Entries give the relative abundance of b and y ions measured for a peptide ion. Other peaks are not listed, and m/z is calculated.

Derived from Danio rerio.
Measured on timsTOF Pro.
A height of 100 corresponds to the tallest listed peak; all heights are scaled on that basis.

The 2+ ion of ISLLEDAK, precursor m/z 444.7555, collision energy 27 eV
201.123 17 b2
218.150 11 y2
314.207 24 b3
333.177 55 y3
427.292 17 b4
462.219 40 y4
575.304 54 y5
688.388 100 y6
775.420 43 y7

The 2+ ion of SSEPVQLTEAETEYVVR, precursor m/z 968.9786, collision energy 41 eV
274.187 11 y2
373.256 99 y3
401.167 87 b4
500.235 70 b5
536.319 80 y4
628.294 78 b6
665.362 33 y5
741.378 90 b7
766.409 71 y6
842.425 67 b8
895.452 61 y7
966.489 53 y8
971.468 100 b9
1042.505 29 b10
1095.532 11 y9
1171.548 12 b11
1196.579 12 y10
1309.663 11 y11
1437.722 14 y12
1564.701 48 b14

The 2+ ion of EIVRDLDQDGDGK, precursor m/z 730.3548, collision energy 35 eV
319.161 41 y3
342.202 75 b3
376.183 100 y4
491.210 59 y5
498.303 71 b4
613.330 66 b5
619.268 15 y6
726.414 36 b6
841.441 34 b7
969.500 17 b8
1084.527 34 b9
1141.548 17 b10

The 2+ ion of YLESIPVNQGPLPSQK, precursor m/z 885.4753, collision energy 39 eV
277.155 13 b2
406.197 43 b3
459.256 100 y4
493.229 59 b4
572.340 44 y5
606.313 77 b5
669.393 64 y6
726.414 23 y7
802.435 26 b7
854.473 27 y8
968.516 72 y9
1044.536 9 b9
1067.584 31 y10
1164.637 56 y11

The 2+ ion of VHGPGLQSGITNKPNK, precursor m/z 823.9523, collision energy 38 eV
237.135 98 b2
294.156 49 b3
358.208 69 y3
448.230 89 b5
486.303 55 y4
561.314 100 b6
600.346 35 y5
689.373 51 b7
701.394 16 y6
776.405 42 b8
946.510 62 b10
958.532 35 y9
1289.696 33 b13
1410.770 20 y14

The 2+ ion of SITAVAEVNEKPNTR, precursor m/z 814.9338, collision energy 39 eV
201.123 70 b2
276.167 53 y2
302.171 67 b3
373.208 83 b4
390.210 12 y3
472.277 66 b5
487.262 100 y4
543.314 27 b6
615.357 82 y5
672.356 52 b7
744.400 82 y6
771.425 10 b8
858.443 41 y7
957.511 45 y8
1014.510 25 b10
1086.554 25 y9
1142.605 11 b11
1157.591 47 y10
1239.658 10 b12
1256.659 12 y11
1327.696 10 y12

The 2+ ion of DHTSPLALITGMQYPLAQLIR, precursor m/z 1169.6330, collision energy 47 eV
253.093 98 b2
288.203 47 y2
354.141 48 b3
401.287 52 y3
441.173 100 b4
529.346 29 y4
538.226 13 b5
600.383 61 y5
651.310 66 b6
713.467 27 y6
722.347 62 b7
810.520 10 y7
835.431 42 b8
948.515 24 b9
973.583 46 y8
1049.563 24 b10
1101.641 44 y9
1232.682 15 y10
1237.625 42 b12
1289.703 44 y11
1390.751 22 y12
1503.835 47 y13

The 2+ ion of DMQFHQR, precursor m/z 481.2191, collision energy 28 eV
247.075 7 b2
303.178 37 y2
375.133 10 b3
440.236 61 y3
522.202 4 b4
587.305 100 y4
659.261 5 b5
715.363 70 y5
787.319 5 b6
846.404 1 y6

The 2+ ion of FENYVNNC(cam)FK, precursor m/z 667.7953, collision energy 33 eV
277.118 57 b2
391.161 79 b3
454.212 100 y3
554.225 28 b4
568.255 43 y4
653.293 47 b5
682.298 85 y5
781.366 61 y6
944.429 50 y7
1041.409 11 b8
1058.472 45 y8
1187.515 19 y9

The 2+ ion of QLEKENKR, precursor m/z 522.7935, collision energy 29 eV
242.150 26 b2
371.193 26 b3
417.257 49 y3
546.299 58 y4
628.330 30 b5
674.394 49 y5
803.437 100 y6
916.521 13 y7

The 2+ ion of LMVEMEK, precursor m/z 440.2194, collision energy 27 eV
245.132 39 b2
276.155 32 y2
407.196 88 y3
473.243 36 b4
536.238 61 y4
635.307 100 y5
766.347 48 y6

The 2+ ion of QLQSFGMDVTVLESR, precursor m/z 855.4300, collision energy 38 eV
262.151 12 y2
370.208 75 b3
391.194 64 y3
457.241 100 b4
504.278 38 y4
603.346 62 y5
604.309 81 b5
661.330 25 b6
704.394 49 y6
803.462 72 y7
918.489 12 y8
1049.530 44 y9
1106.551 36 y10
1107.514 40 b10
1253.620 12 y11
1340.651 12 y12

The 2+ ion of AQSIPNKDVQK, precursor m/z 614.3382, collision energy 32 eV
275.171 37 y2
287.135 35 b3
374.240 34 y3
489.267 30 y4
611.315 7 b6
617.362 32 y5
731.405 6 y6
828.457 100 y7
854.437 29 b8
941.541 18 y8
1028.573 32 y9
1081.564 17 b10